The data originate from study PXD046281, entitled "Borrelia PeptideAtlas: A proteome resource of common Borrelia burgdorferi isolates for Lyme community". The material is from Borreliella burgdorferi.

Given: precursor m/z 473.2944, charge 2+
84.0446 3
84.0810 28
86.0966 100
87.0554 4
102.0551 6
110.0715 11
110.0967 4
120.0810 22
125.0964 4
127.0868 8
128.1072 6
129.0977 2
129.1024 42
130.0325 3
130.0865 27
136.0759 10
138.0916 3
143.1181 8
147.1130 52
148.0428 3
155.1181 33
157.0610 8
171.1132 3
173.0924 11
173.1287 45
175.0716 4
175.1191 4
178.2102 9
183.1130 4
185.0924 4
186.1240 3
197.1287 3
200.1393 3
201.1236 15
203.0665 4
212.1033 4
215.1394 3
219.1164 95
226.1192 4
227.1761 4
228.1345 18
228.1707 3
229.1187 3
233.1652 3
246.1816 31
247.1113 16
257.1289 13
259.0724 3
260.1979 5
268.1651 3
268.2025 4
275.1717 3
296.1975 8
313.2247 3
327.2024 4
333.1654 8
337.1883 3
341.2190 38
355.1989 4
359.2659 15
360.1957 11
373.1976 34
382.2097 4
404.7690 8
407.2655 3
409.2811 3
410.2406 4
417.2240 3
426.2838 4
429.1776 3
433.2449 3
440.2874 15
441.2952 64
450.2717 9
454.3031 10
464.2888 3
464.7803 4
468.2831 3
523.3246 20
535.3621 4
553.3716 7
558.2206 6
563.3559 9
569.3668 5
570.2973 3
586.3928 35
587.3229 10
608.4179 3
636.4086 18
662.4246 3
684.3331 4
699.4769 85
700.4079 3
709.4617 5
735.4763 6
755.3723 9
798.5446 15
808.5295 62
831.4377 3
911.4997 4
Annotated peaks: y1 +K (147.11), y2 +V (246.18), y3 +L (359.27), y5 +NL (586.39), y6 +I (699.48), y7 +V (798.54), b2 +M(+15.99)V (247.11), b3 +I (360.20), b5 +NL (587.32), b6 +L (700.41), y1-H2O (129.10), y1-NH3 (130.09), y2-H2O (228.17), y5-NH3 (569.37), b2-CH4SO (183.11), b3-CH4SO (296.20), b4-CH4SO (410.24), b5-CH4SO (523.32), b5-NH3 (570.30), b6-CH4SO (636.41), b7-CH4SO (735.48), a2 (219.12), precursor-CH4SO++ (441.30), precursor-H2O++ (464.29), precursor-NH3++ (464.78), int. VIN (327.20), int. INL (341.22), int. VINL (440.29), int. INLL (454.30), Imm-K-NH3 (84.08), Imm-L/I (86.10), Imm-N (87.06)
Top hit: M(+15.99)VINLLVK - firm, 99%
Chemical formula: C43H80N10O11S | Precursor error: +1.4 ppm | Bond coverage: 6 of 7 | Measured neutral mass: 944.574 Da